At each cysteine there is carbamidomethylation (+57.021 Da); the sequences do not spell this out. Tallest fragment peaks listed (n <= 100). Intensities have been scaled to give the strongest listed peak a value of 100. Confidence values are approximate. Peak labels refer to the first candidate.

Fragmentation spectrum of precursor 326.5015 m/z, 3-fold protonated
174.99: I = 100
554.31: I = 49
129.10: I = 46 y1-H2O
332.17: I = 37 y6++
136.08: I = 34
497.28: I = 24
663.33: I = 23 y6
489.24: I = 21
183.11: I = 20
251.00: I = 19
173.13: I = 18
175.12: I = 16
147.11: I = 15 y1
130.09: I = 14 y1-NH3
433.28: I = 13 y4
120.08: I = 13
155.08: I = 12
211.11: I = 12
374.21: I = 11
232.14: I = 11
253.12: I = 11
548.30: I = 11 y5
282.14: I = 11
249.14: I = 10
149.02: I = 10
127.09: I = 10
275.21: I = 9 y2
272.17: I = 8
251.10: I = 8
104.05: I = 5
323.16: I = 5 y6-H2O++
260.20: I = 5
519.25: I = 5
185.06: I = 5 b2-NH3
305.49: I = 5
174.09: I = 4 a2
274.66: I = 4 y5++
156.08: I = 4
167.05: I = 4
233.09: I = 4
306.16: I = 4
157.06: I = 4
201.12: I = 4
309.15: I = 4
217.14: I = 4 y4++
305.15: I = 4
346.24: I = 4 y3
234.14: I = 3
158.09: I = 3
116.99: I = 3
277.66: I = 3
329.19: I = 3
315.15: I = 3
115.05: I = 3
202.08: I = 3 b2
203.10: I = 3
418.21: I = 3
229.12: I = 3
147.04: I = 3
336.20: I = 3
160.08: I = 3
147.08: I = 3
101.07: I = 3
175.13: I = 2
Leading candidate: NSLDDSAKK
ID confidence: 0.99
PTMs: none
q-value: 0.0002
Protein: Signal peptidase complex subunit 2 (SPCS2, Q15005)
Species: Homo sapiens

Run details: organism=Homo sapiens. Cells lysed in NP40 buffer; anti-vimentin immunoprecipitation on Protein G Dynabeads; eluted in SDT buffer; LC-MS/MS on Q Exactive HF. The sample: material: cell lysate; extract: anti-vimentin immunoprecipitation. Proteins were digested with trypsin. For these measurements the instrument was Q Exactive HF and fragmentation was done by HCD.